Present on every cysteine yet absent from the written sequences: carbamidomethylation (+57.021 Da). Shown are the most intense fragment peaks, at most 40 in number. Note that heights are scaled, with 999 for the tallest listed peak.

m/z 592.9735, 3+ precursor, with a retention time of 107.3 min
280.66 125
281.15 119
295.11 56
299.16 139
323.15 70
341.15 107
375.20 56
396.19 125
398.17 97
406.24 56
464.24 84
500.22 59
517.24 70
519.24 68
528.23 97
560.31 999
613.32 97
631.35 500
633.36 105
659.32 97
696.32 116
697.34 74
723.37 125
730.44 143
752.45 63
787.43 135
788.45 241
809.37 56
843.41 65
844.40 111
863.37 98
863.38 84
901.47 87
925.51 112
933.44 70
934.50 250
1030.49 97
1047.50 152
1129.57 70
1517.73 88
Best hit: AINPENGFFGVAPGTSAK
Probability correct: 90%
Alternatives: none close
Mods: none; Formula: C80H121N21O25; Calculated monoisotopic mass: 1775.8842 Da; Observed mass: 1775.899 Da
What each peak is:
280.66: y6²⁺
341.15: internal-NPE
398.17: internal-PENG
406.24: y4
560.31: y6
613.32: y7-H2O
631.35: y7
696.32: b7
787.43: y9
843.41: b8
934.50: y10
1047.50: b10

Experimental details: The material is from Xenopus laevis. The study asks which chromatin-bound and nuclear proteins interact with Polo-like kinase 1 during unperturbed DNA replication in Xenopus egg extracts. Sperm nuclei replicated in extract for 15 or 60 minutes were cross-linked, their chromatin was sheared, and it was immunoprecipitated with anti-Plk1 or pre-immune control serum before shotgun proteomics. Sample details: material: chromatin immunoprecipitate from sperm nuclei replicated in egg extract; extract: formaldehyde cross-linked chromatin immunoprecipitation, in-gel tryptic digest. enzyme=trypsin. The instrument in this experiment was TripleTOF 4600.